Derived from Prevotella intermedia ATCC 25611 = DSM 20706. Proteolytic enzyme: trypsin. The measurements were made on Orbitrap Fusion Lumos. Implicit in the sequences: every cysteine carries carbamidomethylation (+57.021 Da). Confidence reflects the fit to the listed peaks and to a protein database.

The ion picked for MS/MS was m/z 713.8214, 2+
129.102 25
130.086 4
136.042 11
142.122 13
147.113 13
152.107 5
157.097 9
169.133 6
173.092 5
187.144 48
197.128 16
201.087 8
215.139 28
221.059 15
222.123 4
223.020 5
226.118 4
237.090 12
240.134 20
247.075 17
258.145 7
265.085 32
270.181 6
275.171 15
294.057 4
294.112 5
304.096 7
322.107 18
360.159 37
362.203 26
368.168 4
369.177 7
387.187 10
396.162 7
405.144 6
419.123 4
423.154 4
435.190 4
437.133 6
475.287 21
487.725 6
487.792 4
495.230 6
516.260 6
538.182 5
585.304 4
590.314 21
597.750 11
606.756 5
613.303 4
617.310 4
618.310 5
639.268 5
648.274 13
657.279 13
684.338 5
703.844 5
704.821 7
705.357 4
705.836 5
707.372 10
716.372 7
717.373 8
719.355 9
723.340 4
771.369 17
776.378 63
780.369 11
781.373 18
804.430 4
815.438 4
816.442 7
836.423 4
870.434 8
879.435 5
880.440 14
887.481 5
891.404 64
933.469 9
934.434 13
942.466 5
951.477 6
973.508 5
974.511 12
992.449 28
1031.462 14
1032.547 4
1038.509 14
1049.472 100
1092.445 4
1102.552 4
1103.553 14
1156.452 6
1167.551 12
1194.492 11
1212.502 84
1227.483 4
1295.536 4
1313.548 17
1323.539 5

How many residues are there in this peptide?
14 residues long.

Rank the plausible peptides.
- LTM[Dioxidation]GTDGEDLSGAK (90%)

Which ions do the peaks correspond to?
129.102,y1-H2O
130.086,y1-NH3
147.113,y1
187.144,a2
197.128,b2-H2O
215.139,b2
221.059,internal-M[Dioxidation]G
237.090,internal-TM[Dioxidation]-CO
247.075,internal-TM[Dioxidation]-H2O
258.145,y3-NH3
265.085,internal-TM[Dioxidation]
275.171,y3
304.096,internal-TM[Dioxidation]G-H2O
322.107,internal-TM[Dioxidation]G
360.159,b3-H2O
362.203,y4
423.154,internal-TM[Dioxidation]GT
435.190,b4
437.133,internal-M[Dioxidation]GTD
475.287,y5
487.725,y10-H2O++
590.314,y6
597.750,y12-H2O++
606.756,y12++
648.274,y13-H2O++
657.279,y13++
704.821,precursor-H2O++
719.355,y7
776.378,y8
891.404,y9
992.449,y10
1031.462,y11-H2O
1049.472,y11
1194.492,y12-H2O
1212.502,y12
1295.536,y13-H2O
1313.548,y13